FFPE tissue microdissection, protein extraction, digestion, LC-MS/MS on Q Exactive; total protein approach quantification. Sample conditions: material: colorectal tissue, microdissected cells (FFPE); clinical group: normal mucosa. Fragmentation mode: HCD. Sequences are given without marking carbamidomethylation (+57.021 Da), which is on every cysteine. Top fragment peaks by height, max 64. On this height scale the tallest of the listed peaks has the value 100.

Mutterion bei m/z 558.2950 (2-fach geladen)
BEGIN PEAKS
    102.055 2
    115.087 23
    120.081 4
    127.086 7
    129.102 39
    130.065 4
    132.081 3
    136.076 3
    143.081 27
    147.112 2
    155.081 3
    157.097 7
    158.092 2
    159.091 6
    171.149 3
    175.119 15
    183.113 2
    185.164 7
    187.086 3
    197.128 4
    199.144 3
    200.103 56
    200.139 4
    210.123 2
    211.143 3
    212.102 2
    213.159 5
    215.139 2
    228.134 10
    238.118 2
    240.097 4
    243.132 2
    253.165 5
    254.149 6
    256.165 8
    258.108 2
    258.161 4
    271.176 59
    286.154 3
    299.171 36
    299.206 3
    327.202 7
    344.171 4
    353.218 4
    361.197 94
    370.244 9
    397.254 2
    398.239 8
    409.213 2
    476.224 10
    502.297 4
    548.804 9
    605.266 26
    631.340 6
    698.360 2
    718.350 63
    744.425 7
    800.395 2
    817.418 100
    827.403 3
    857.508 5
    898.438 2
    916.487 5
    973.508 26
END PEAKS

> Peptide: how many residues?
10 amino acid residues.

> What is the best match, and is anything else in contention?
AAGVVIEDWR
Match probability: 0.99

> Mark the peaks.
102.06 = imm(E), 115.09 = a2, 129.10 = GV-28 internal, 143.08 = b2, 157.10 = GV internal, 158.09 = y1-17, 159.09 = imm(W), 171.15 = VV-28 internal, 175.12 = y1, 185.16 = VI-28 internal, 199.14 = VV internal, 200.10 = b3, 213.16 = VI internal, 215.14 = IE-28 internal, 228.13 = AGV internal, 243.13 = IE internal, 256.17 = GVV internal, 271.18 = a4, 299.17 = b4, 327.20 = AGVV internal, 344.17 = y2-17, 361.20 = y2, 370.24 = a5, 398.24 = b5, 409.21 = y6(2+), 476.22 = y3, 605.27 = y4, 718.35 = y5, 800.40 = y6-17, 817.42 = y6, 916.49 = y7, 973.51 = y8

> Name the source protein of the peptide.
IgGFc-binding protein (FCGBP, Q9Y6R7), residues 1932 to 1941.

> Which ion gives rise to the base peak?
Ion y6 is the peak at m/z 817.418: the last 6 residues (VIEDWR), charge 1+.

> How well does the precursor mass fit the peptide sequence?
The m/z should be 558.2958 in theory, so the error is -1.5 ppm.